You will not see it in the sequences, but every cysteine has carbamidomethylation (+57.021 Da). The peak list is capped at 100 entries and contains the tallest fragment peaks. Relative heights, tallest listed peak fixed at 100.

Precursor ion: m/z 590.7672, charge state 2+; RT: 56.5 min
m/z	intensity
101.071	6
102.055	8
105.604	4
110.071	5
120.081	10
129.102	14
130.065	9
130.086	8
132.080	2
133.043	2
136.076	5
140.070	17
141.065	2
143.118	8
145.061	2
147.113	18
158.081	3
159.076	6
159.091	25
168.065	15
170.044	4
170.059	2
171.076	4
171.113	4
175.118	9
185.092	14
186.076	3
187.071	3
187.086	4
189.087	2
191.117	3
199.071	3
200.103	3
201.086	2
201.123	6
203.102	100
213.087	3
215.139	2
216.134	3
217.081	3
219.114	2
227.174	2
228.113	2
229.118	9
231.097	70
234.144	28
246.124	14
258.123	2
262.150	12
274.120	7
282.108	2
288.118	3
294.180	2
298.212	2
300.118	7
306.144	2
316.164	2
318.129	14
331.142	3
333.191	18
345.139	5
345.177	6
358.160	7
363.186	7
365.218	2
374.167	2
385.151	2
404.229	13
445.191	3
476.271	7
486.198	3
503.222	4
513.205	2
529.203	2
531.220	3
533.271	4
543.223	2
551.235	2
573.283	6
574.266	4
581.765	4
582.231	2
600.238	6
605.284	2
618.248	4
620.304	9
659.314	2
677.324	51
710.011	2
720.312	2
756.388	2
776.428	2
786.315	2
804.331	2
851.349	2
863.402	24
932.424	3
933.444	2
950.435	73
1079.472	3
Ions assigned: 102.055 -> immonium E | 129.102 -> y_1-H2O | 130.086 -> y_1-NH3 | 145.061 -> internal GS | 147.113 -> y_1 | 159.091 -> immonium W | 189.087 -> internal ES-CO | 199.071 -> internal ES-H2O | 201.086 -> internal EA | 203.102 -> a_2 | 213.087 -> b_2-H2O | 217.081 -> internal ES | 231.097 -> b_2 | 246.124 -> internal SW-CO | 258.123 -> internal AW | 274.120 -> internal SW | 288.118 -> internal SEA | 300.118 -> b_3-H2O | 316.164 -> y_2-NH3 | 318.129 -> b_3 | 331.142 -> internal SWG | 333.191 -> y_2 | 345.139 -> internal GSEA | 404.229 -> y_3 | 486.198 -> b_4-H2O | 533.271 -> y_4 | 543.223 -> b_5-H2O | 581.765 -> precursor-H2O++ | 620.304 -> y_5 | 659.314 -> y_6-H2O | 677.324 -> y_6 | 863.402 -> y_7 | 932.424 -> y_8-H2O | 950.435 -> y_8 | 1079.472 -> y_9
Candidate: TESWGSEAWK
Confidence: confident
Molecular formula: C53H73N13O18; Monoisotopic mass: 1179.5197 Da; Explained intensity: 63%; Backbone bonds with an ion: 9 of 9; Protein match: Hydroxyethylthiazole kinase (Mp_4g05380, A0AAF6B6M0); Protein's organism: Marchantia polymorpha

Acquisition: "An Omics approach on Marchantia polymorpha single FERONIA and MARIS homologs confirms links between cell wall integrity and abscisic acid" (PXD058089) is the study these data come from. Organism of origin: Marchantia polymorpha. Sample conditions: run type: fraction series; material: thallus with rhizoids; pooled conditions: Tak-1, Tak-2, Mpfer-1, Mpmri-1; extract: strong cation exchange fractionation; fraction: SCX fraction 7. Protein digestion was performed with trypsin. Mass spectrometer: Q Exactive Plus. Fragmentation method: HCD.